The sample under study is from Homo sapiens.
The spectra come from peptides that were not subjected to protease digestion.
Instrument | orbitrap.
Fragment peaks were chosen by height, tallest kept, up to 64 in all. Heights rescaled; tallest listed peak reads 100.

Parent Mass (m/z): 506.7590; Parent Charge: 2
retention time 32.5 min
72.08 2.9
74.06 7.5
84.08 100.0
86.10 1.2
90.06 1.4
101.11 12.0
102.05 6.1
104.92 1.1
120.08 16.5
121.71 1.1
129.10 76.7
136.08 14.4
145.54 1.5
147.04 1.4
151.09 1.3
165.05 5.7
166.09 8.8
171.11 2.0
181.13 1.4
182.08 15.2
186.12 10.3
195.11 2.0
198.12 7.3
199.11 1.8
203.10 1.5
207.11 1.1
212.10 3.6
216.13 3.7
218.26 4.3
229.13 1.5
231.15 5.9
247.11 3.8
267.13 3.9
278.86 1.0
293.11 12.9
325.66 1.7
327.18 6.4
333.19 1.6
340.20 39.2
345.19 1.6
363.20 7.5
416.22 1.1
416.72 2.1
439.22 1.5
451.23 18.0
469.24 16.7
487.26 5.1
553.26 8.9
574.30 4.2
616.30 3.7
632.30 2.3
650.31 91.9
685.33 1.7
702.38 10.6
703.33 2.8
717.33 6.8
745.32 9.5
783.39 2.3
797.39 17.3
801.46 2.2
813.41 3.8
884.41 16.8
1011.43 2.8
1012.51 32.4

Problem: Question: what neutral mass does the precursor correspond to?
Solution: 1011.503 Da, which is the difference m/z − 1.00728 multiplied by 2.

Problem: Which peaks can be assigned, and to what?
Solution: y1 = 182.08 | y3 = 439.22 | y5 = 553.26 | y6 = 650.31 | y6^2 = 325.66 | y7 = 797.39 | y8 = 884.41 | b2 = 216.13 | b3 = 363.20 | b6 = 574.30 | b8^2 = 416.22 | y2-H2O = 293.11 | y6-H2O = 632.30 | b2-H2O = 198.12 | b2-NH3 = 199.11 | b3-H2O = 345.19 | a1 = 101.11 | precursor = 1012.51 | internal PGG = 212.10 | internal PGGK = 340.20 | internal PGGKE = 469.24 | imm. K-NH3 = 84.08 | imm. E = 102.05 | imm. F = 120.08 | imm. Y = 136.08

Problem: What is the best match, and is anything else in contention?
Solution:
- KSFPGGKEY 99%

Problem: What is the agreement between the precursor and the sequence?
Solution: Calculated m/z: 506.7585; error: +0.9 ppm.

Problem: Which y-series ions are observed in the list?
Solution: y1, y3, y5, y6, y7 and y8.